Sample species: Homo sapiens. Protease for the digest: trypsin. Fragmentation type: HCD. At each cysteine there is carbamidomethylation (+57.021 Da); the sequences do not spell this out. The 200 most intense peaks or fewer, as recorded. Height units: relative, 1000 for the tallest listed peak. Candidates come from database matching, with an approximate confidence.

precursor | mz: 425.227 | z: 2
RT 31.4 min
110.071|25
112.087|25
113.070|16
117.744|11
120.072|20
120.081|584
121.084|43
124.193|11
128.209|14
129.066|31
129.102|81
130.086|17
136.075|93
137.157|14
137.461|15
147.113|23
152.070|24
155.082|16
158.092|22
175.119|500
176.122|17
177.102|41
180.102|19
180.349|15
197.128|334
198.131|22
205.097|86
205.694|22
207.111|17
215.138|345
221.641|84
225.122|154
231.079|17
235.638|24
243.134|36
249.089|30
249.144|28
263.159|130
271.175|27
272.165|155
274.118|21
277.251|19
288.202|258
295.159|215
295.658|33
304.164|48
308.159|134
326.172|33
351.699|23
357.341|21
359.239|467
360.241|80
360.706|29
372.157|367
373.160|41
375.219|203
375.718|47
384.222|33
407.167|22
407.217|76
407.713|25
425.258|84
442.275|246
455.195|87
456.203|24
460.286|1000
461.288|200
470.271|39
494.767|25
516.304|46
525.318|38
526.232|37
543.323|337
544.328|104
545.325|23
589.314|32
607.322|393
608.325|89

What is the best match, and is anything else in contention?
ELM(+15.99)TALR
Probability correct: 0.99

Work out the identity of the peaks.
[(175.119, "y1"), (288.202, "y2"), (359.239, "y3"), (460.286, "y4"), (607.322, "y5"), (304.164, "y5++"), (360.706, "y6++"), (243.134, "b2"), (158.092, "y1-NH3"), (271.175, "y2-NH3"), (442.275, "y4-H2O"), (221.641, "y4-H2O++"), (543.323, "y5-CH4SO"), (589.314, "y5-H2O"), (272.165, "y5-CH4SO++"), (295.159, "y5-H2O++"), (351.699, "y6-H2O++"), (225.122, "b2-H2O"), (326.172, "b3-CH4SO"), (372.157, "b3-H2O"), (215.138, "a2"), (231.079, "internal M(+15.99)T-H2O"), (249.089, "internal M(+15.99)T"), (112.087, "immonium R-NH3"), (176.122, "y1 isotope"), (295.658, "y5-H2O++ isotope"), (360.241, "y3 isotope"), (373.160, "b3-H2O isotope"), (461.288, "y4 isotope"), (544.328, "y5-CH4SO isotope"), (608.325, "y5 isotope")]

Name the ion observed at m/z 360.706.
m/z 360.706: y6++, the last 6 residues (LMTALR), charge 2+.

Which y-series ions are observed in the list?
y1, y2, y3, y4, y5 and y6.

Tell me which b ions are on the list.
b2.